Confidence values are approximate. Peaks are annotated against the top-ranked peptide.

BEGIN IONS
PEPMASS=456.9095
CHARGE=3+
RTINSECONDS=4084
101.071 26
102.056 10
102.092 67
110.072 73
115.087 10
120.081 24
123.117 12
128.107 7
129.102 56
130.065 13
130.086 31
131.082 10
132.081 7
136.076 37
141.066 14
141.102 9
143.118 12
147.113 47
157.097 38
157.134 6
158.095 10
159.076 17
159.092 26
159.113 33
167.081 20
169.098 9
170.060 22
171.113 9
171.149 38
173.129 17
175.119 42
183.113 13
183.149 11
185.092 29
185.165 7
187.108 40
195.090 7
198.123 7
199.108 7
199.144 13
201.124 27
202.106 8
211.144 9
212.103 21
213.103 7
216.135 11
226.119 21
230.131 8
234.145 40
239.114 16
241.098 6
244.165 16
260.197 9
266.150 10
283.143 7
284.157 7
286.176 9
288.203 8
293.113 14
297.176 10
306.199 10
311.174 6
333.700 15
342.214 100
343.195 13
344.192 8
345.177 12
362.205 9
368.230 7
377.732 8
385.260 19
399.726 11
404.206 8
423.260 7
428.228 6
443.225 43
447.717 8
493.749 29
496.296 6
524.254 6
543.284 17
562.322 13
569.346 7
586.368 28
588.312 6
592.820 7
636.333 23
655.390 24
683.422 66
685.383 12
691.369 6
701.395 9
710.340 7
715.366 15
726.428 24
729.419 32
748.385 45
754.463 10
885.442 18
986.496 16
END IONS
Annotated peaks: imm. Q (101.071) | imm. E (102.056) | imm. H (110.072) | y1-H2O (129.102) | y1-NH3 (130.086) | y1 (147.113) | a2 (157.097) | b2-H2O (167.081) | b2 (185.092) | y2-H2O (216.135) | y2 (234.145) | b3-H2O (266.150) | b3 (284.157) | int(SVV) (286.176) | b6++ (311.174) | y3-H2O (344.192) | y3-NH3 (345.177) | y3 (362.205) | b8++ (404.206) | y8++ (443.225) | b9++ (447.717) | y9++ (493.749) | y10++ (543.284) | y5 (562.322) | y11++ (592.820) | y12++ (636.333) | y6 (691.369) | y7 (748.385) | y8 (885.442) | y9 (986.496)
Suggested sequence: PSVVTHGESLQSK - very strong, 99%
Elemental formula: C58H97N17O21 | Monoisotopic mass: 1367.7045 Da | Error: +1.6 ppm | Cleavages seen: 12 of 12 | Termini: one end was not made by the enzyme | Order not shown by the fragments: none

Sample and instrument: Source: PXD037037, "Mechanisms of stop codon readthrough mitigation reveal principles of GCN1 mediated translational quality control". Species listed for the study: Caenorhabditis elegans and Homo sapiens. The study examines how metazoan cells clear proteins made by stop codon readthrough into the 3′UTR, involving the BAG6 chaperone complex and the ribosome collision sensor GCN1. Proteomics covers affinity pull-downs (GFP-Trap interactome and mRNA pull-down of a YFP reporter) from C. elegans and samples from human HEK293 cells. The protease used was trypsin. Fragmentation by HCD; spectra measured on Q Exactive HF.